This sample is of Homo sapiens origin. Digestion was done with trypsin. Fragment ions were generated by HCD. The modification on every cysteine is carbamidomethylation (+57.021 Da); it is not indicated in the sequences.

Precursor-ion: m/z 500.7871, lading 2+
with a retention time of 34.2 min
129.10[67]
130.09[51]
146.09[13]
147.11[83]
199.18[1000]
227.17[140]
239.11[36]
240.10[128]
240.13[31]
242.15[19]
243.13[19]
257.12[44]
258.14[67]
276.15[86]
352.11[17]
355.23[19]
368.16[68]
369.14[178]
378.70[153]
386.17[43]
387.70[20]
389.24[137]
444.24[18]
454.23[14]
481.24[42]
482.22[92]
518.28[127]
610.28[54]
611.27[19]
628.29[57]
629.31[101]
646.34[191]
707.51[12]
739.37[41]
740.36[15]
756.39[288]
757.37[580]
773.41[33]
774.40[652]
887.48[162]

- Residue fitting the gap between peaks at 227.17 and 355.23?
  Here the gap is 128.06, a match for glutamine (Q) with its residue mass of 128.06.

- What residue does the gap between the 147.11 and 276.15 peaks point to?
  The gap amounts to 129.04; the matching residue is glutamate (E) at residue mass 129.04.

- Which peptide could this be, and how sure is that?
  LIQQQ[+0.9840]LEK
Posterior probability: 0.98

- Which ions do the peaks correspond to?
  129.10 y1-H2O
130.09 y1-NH3
147.11 y1
199.18 a2
227.17 b2
242.15 internal IQ
243.13 internal Q[+0.9840]L
257.12 internal QQ
258.14 y2-H2O
276.15 y2
355.23 b3
378.70 y6-H2O++
386.17 internal QQQ[+0.9840]
387.70 y6++
389.24 y3
444.24 y7++
518.28 y4
629.31 y5-NH3
646.34 y5
756.39 y6-H2O
757.37 y6-NH3
774.40 y6
887.48 y7

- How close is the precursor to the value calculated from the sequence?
  We calculate m/z 500.7873, so the error is -0.4 ppm.